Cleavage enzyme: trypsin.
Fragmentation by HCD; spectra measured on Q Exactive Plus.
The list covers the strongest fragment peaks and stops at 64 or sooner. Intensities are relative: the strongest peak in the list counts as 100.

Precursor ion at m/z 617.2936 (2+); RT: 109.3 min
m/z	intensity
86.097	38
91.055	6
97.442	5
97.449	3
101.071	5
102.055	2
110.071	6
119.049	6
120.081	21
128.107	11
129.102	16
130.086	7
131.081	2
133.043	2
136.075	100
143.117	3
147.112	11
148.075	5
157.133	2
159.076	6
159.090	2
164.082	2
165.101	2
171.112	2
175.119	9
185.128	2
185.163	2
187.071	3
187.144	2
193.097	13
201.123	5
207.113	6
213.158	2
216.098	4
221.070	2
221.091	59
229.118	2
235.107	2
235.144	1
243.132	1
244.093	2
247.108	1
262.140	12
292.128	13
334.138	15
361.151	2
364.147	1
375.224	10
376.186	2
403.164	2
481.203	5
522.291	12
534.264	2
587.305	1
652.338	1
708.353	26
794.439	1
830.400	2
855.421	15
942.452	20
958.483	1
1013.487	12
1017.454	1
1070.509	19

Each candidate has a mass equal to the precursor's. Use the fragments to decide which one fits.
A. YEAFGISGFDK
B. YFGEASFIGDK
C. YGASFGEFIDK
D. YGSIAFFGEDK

C. Matched b and y ions per candidate: 4 for A, 3 for B, 11 for C and 5 for D.

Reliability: 0.99
Peak labels: 86.097 [imm(L/I)], 102.055 [imm(E)], 120.081 [imm(F)], 129.102 [y1-H2O], 130.086 [y1-NH3], 131.081 [int. AS-CO], 136.075 [imm(Y)], 147.112 [y1], 159.076 [int. AS], 187.071 [int. GE], 193.097 [a2], 201.123 [int. ID-CO], 207.113 [int. SF-CO], 216.098 [int. GAS], 221.091 [b2], 229.118 [int. ID], 235.107 [int. SF], 262.140 [y2], 292.128 [b3], 334.138 [int. FGE], 361.151 [b4-H2O], 375.224 [y3], 376.186 [int. FID], 481.203 [int. FGEF], 522.291 [y4], 708.353 [y6], 855.421 [y7], 942.452 [y8], 1013.487 [y9], 1070.509 [y10]